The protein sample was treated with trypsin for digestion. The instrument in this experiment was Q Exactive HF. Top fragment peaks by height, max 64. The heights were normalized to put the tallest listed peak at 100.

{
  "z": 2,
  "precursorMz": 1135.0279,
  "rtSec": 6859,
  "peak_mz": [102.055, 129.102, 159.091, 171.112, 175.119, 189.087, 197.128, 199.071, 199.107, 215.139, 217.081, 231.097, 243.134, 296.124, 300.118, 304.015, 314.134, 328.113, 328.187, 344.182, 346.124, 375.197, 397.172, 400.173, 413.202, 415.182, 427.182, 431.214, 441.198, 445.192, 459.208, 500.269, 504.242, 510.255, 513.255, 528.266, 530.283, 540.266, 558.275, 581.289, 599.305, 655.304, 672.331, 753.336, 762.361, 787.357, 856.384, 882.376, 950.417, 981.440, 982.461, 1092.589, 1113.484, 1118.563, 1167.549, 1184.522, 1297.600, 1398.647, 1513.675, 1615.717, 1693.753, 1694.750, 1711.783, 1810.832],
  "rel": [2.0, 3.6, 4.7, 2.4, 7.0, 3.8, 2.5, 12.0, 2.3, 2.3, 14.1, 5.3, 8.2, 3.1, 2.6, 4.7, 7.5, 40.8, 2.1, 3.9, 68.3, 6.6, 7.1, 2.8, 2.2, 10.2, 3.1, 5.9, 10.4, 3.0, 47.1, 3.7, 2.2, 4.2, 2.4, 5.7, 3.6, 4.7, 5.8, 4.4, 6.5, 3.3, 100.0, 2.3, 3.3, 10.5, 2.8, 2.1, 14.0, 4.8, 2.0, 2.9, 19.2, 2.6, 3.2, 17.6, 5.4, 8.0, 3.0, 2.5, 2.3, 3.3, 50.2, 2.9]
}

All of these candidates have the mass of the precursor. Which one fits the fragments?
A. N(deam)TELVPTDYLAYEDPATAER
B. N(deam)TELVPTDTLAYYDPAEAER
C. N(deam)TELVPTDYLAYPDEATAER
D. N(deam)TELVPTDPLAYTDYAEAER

Answer: B, N(deam)TELVPTDTLAYYDPAEAER. Count the b and y ions that match: 11 for A, 18 for B, 11 for C and 13 for D.

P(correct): 98%
Fragment ions: 102.055 (Imm-E), 171.112 (internal PT-CO), 175.119 (y1), 189.087 (a2), 197.128 (internal VP), 199.071 (b2-H2O), 199.107 (internal PT), 215.139 (internal TL), 217.081 (b2), 231.097 (internal TE), 243.134 (internal EL), 296.124 (internal PTD-H2O), 314.134 (internal PTD), 328.113 (b3-H2O), 344.182 (internal TEL), 346.124 (b3), 375.197 (y3), 413.202 (internal VPTD), 415.182 (internal PTDT), 431.214 (a4), 441.198 (b4-H2O), 459.208 (b4), 504.242 (y4), 528.266 (internal PTDTL), 530.283 (a5), 540.266 (b5-H2O), 558.275 (b5), 599.305 (internal PTDTLA), 655.304 (y6-NH3), 672.331 (y6), 787.357 (y7), 856.384 (y15^2), 950.417 (y8), 1113.484 (y9), 1184.522 (y10), 1297.600 (y11), 1398.647 (y12), 1513.675 (y13), 1693.753 (y15-H2O), 1694.750 (y15-H2O+i), 1711.783 (y15), 1810.832 (y16)